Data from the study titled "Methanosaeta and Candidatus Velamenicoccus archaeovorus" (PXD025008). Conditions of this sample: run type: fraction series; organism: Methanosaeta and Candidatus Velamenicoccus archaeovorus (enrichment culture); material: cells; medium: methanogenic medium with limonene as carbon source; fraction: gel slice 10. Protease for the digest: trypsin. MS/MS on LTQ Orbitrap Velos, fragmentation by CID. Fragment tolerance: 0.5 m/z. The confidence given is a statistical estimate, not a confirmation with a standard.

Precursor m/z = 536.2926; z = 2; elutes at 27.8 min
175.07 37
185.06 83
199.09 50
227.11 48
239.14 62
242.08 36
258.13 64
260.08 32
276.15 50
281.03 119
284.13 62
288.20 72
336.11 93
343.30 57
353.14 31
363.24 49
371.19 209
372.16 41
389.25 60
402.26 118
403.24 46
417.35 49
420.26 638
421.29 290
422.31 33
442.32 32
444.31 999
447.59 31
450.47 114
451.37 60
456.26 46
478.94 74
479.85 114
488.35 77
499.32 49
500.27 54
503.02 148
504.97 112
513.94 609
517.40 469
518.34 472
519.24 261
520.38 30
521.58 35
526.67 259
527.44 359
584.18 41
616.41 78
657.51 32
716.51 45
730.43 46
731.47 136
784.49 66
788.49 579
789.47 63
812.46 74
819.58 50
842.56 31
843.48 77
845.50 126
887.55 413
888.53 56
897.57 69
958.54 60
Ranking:
#1 IAVGDQAEIR: confident
Molecular formula: C45H78N14O16 | Theoretical neutral mass: 1070.5720 Da | Bond coverage: 9 of 9 | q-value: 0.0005
Peak identities:
175.07 → y1
288.20 → y2
417.35 → y3
488.35 → y4
616.41 → y5
731.47 → y6
788.49 → y7
887.55 → y8
444.31 → y8^2
958.54 → y9
479.85 → y9^2
185.06 → b2
456.26 → b5
784.49 → b8
897.57 → b9
527.44 → prec-H2O^2
789.47 → y7 M+1
888.53 → y8 M+1